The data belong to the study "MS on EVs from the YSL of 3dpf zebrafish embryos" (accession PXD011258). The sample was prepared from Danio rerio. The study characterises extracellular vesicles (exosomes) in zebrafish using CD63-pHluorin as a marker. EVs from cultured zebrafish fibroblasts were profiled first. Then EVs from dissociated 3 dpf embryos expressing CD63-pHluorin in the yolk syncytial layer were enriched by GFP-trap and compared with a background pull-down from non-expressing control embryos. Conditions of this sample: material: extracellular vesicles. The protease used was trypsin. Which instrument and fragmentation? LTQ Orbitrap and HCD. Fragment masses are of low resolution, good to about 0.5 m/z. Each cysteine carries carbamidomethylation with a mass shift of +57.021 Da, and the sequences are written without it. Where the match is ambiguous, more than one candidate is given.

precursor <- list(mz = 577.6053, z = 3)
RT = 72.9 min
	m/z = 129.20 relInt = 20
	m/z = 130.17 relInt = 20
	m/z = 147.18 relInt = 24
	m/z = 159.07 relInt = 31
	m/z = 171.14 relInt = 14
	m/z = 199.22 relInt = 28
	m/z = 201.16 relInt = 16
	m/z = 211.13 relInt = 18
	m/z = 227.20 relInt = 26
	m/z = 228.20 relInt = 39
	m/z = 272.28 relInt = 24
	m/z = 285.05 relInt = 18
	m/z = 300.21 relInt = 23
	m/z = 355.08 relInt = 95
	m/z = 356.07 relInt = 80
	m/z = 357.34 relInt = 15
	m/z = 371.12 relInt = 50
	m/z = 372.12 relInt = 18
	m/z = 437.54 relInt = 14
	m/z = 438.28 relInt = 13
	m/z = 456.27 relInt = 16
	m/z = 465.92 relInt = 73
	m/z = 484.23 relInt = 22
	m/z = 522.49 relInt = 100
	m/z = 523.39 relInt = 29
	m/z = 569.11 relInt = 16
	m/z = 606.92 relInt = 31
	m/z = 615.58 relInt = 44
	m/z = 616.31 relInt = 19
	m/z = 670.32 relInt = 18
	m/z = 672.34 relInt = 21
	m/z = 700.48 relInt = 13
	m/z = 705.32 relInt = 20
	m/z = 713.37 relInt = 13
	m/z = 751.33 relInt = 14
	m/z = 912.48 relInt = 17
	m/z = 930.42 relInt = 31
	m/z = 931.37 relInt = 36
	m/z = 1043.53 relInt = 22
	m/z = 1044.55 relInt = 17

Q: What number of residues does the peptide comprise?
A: 15 amino acid residues.

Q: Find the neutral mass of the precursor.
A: The m/z less the proton mass (1.00728), all multiplied by 3, is 1729.794 Da.

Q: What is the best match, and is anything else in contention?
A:
1. ESGDLWLGCHPNAFK, near certain

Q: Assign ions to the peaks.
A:
129.20,y1-H2O
130.17,y1-NH3
147.18,y1
159.07,immonium W
199.22,b2-H2O
357.34,y6^2
371.12,b4-H2O
372.12,b4-H2O 13C
437.54,y7^2
465.92,y8^2
484.23,b5-H2O
522.49,y9^2
615.58,y10^2
670.32,b6-H2O
672.34,y11^2
713.37,y6
930.42,y8
1043.53,y9
1044.55,y9 13C

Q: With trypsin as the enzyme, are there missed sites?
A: Missed cleavages: none.

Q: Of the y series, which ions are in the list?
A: y1, y6, y7, y8, y9, y10 and y11.